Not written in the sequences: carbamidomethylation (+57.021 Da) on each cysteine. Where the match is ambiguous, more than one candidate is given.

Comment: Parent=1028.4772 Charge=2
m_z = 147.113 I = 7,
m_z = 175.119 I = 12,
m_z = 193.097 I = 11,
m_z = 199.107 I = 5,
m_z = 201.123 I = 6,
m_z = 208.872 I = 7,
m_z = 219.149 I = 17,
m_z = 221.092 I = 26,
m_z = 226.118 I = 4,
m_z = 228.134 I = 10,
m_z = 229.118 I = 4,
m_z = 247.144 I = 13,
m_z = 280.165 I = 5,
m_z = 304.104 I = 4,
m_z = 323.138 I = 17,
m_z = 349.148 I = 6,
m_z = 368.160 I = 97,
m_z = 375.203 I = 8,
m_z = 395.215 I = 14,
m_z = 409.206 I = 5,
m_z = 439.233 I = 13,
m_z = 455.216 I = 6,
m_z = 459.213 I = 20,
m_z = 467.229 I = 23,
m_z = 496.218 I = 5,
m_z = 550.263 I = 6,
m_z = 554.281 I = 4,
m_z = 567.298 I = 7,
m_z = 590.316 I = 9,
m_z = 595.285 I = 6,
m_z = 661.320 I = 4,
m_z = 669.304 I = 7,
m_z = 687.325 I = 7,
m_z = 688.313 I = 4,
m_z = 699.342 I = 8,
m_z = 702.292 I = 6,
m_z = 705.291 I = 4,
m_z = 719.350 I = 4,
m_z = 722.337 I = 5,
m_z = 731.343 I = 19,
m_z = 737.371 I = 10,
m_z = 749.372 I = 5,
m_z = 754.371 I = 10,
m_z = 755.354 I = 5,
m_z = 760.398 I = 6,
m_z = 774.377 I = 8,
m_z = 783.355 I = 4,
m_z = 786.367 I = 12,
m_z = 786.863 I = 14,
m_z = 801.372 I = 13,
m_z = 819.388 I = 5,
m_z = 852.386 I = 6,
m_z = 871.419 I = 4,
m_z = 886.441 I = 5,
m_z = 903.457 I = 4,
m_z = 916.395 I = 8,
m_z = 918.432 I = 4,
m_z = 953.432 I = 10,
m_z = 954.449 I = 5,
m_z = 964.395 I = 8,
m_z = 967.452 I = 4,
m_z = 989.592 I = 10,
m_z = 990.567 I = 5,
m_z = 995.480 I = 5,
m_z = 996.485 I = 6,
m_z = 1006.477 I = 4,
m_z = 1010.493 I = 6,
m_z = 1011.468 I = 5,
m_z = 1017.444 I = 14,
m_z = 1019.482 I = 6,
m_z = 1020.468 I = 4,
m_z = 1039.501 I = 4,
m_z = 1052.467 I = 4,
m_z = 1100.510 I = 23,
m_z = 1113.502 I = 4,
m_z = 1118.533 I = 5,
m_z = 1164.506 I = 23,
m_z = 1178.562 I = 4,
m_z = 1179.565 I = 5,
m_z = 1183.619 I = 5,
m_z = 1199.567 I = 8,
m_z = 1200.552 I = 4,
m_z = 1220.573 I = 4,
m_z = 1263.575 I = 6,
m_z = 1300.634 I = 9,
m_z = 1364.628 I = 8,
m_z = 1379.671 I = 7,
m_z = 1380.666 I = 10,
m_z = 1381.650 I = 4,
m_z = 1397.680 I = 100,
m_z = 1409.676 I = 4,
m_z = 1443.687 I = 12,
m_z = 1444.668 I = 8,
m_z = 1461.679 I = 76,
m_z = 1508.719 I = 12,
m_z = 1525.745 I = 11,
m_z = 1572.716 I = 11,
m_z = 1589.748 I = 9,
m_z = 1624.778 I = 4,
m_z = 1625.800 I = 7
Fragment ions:
175.119 y1 +R
459.213 y3 +HM(ox)
702.292 y5 +QD
801.372 y6 +V
916.395 y7 +D
1017.444 y8 +T
1164.506 y9 +F
1263.575 y10 +V
1364.628 y11 +T
1461.679 y12 +P
731.343 y12++
1589.748 y13 +Q
918.432 y15++ +FV
221.092 b2 +GY
368.160 b3 +F
467.229 b4 +V
595.285 b5 +Q
395.215 y3-CH4SO
737.371 y6-CH4SO
783.355 y6-H2O
1100.510 y9-CH4SO
1300.634 y11-CH4SO
1397.680 y12-CH4SO
1444.668 y12-NH3
699.342 y12-CH4SO++
722.337 y12-H2O++
1525.745 y13-CH4SO
1572.716 y13-NH3
786.367 y13-H2O++
786.863 y13-NH3++
886.441 y15-CH4SO++
193.097 a2
439.233 a4
996.485 precursor-CH4SO++
1019.482 precursor-H2O++
199.107 internal PT
201.123 internal TV
219.149 internal FV-CO
226.118 internal QP
228.134 internal VQ
247.144 internal FV
375.203 internal FVQ
661.320 internal PTVFTD
Assignment: GYFVQPTVFTDVQDHM(ox)R
Confidence: very likely, 90%
Modified residues: oxidation on M16
Chemical formula: C92H134N24O28S
Calculated monoisotopic mass: 2054.9520 Da
Cleavages seen: 13 of 16
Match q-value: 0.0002

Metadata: The sample was prepared from Pocillopora acuta. Conditions of this sample: material: whole larvae (pool of 10); time: stage 4 settler. Protease used: trypsin. The mass spectrometer used was Q Exactive HF, with HCD as the fragmentation method.